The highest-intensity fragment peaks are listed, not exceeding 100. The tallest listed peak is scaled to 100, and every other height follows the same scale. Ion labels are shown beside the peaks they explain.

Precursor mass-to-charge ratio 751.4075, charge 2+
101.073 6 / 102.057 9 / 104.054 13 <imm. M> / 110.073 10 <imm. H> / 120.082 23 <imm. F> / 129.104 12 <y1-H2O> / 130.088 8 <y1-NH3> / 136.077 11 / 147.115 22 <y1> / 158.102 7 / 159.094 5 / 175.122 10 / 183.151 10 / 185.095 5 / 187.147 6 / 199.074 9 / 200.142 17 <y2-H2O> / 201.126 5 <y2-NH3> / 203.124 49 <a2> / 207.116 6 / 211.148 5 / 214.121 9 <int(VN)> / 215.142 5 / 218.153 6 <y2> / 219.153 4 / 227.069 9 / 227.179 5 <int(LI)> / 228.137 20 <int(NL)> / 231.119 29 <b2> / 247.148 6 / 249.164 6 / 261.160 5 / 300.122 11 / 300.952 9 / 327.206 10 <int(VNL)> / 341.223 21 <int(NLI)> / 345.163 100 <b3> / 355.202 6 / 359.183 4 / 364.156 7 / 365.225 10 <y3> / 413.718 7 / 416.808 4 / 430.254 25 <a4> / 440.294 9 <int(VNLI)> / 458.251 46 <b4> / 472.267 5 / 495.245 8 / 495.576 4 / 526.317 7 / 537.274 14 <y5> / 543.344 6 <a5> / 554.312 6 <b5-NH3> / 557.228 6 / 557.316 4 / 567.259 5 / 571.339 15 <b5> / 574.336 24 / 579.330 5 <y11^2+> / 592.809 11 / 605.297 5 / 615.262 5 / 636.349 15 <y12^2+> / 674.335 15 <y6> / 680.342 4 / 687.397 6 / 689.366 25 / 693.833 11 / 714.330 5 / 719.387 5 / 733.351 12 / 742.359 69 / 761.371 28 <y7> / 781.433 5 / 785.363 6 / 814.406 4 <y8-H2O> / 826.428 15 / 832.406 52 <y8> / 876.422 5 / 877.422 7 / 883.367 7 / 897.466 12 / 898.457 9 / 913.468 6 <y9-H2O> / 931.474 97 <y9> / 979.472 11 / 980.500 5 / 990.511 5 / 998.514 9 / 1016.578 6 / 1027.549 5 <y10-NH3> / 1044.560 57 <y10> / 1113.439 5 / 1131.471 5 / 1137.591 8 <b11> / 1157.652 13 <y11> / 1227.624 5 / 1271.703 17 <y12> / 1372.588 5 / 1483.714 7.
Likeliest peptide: MVNLIVASHGDFAK (confidence 99%)
PTMs: none; Molecular formula: C67H108N18O19S; Theoretical neutral mass: 1500.7759 Da; Precursor error: +16.3 ppm; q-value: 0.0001; Precursor neutral mass: 1500.800 Da; Order not fixed by the main ion series: M1-V2, G10-D11

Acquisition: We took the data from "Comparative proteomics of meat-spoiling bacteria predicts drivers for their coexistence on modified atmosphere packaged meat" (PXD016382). The sample: material: bacterial cells; medium: meat simulation medium; time: exponential growth phase. The protease here was trypsin. Tandem mass spectra were obtained on Q Exactive HF-X by means of HCD fragmentation.